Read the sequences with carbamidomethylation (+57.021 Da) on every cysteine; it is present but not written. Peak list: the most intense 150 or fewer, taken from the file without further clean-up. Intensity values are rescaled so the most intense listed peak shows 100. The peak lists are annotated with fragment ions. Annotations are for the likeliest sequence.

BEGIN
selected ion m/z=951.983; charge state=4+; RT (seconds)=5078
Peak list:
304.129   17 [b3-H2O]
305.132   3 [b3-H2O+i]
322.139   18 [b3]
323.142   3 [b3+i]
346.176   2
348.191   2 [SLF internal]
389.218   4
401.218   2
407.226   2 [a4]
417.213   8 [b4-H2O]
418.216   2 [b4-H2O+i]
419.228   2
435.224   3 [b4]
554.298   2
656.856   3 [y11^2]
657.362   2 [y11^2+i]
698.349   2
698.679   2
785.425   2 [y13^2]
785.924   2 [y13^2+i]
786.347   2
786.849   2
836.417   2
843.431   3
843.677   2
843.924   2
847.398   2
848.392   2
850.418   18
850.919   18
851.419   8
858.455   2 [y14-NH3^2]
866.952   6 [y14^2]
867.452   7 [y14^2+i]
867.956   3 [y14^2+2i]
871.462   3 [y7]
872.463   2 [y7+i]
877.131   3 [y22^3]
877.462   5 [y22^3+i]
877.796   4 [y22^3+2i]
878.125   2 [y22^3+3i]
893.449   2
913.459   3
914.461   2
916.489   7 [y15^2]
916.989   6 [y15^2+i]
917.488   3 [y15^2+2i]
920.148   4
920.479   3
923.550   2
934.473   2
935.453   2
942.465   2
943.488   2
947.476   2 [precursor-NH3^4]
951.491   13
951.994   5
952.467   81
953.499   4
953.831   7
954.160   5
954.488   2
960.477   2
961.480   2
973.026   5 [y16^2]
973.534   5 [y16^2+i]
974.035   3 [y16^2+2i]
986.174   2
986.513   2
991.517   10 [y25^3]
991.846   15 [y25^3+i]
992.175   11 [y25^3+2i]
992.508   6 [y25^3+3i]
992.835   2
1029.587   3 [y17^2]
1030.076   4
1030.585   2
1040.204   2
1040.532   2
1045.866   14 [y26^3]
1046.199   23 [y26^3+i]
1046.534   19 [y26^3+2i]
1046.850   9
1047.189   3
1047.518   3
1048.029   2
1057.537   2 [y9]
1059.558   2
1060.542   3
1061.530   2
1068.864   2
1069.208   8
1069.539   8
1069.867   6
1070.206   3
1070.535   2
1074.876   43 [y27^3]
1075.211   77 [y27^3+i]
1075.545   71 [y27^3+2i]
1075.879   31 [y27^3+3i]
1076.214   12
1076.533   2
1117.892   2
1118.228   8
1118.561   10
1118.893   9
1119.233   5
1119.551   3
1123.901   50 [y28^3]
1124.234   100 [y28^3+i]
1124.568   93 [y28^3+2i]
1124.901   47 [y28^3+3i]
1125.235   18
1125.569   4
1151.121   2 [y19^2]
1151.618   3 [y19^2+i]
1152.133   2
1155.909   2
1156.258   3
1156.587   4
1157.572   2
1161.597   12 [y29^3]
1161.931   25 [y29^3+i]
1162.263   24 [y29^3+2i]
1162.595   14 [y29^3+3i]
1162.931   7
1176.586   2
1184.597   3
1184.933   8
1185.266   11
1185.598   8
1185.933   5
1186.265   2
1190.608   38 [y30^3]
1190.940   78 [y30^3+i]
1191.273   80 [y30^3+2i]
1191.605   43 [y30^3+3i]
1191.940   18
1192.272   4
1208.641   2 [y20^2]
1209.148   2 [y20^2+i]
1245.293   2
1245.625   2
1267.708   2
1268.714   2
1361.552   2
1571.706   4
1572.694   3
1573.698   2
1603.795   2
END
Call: AYSLFSYNTQGRDNELLVYKERVGEYSLYIGR with an M+1 precursor
ID confidence: 85%
Molecular formula: C172H259N45O53
Calculated mass: 3802.8955 Da
Matched intensity: 70%
Cleavages seen: 17 of 31
Order not fixed by the main ion series: A1-Y2, N8-Q10, G11-R12, N14-E15, K20-E21, R22-V23, G24-E25, Y26-R32

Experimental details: The origin of the sample is Homo sapiens. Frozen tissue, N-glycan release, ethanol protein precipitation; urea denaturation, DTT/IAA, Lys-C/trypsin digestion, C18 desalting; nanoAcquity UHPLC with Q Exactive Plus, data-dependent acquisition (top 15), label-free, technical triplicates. Conditions of this sample: material: lung tissue; clinical group: lung adenocarcinoma tumor; method: nanoLC-MS/MS, Q Exactive Plus, data-dependent, label-free. Proteins were cut into peptides with trypsin. Fragmentation mode: HCD.